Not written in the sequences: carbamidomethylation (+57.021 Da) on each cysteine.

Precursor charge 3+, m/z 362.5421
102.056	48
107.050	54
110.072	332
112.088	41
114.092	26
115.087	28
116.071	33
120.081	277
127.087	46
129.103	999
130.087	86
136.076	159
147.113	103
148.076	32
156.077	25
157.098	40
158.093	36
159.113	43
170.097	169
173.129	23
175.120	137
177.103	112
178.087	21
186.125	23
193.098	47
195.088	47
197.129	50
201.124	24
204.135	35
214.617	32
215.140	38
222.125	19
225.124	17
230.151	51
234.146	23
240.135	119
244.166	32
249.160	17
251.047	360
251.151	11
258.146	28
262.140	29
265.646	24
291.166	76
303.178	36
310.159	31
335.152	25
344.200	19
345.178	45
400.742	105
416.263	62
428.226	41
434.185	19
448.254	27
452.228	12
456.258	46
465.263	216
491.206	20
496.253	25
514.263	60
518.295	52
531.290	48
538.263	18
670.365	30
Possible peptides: {"GVELRDIQR": "firm, 99%"}
Calculated mass: 1084.5989 Da; Mass error: +5.1 ppm; Explained intensity: 39%; Bond coverage: 7 of 8; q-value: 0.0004; From protein: Complement component C9 (C9, P48770); Location: 371-379; Protein's organism: Equus caballus; Neutral mass: 1084.604 Da
Fragment ions: [(129.103, "a2"), (465.263, "y7++"), (175.120, "y1"), (400.742, "y6++"), (416.263, "y3"), (514.263, "y4-NH3"), (531.290, "y4"), (102.056, "immonium E"), (112.088, "immonium R-NH3"), (157.098, "b2"), (303.178, "y2"), (158.093, "y1-NH3"), (670.365, "y5-NH3"), (258.146, "a3"), (344.200, "y5++")]

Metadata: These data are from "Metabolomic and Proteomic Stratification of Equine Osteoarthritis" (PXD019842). Sampled organism(s): Equus caballus. Sample conditions: material: synovial fluid; extract: ProteoMiner depleted. Digestion: trypsin. The mass spectrometer was Q Exactive.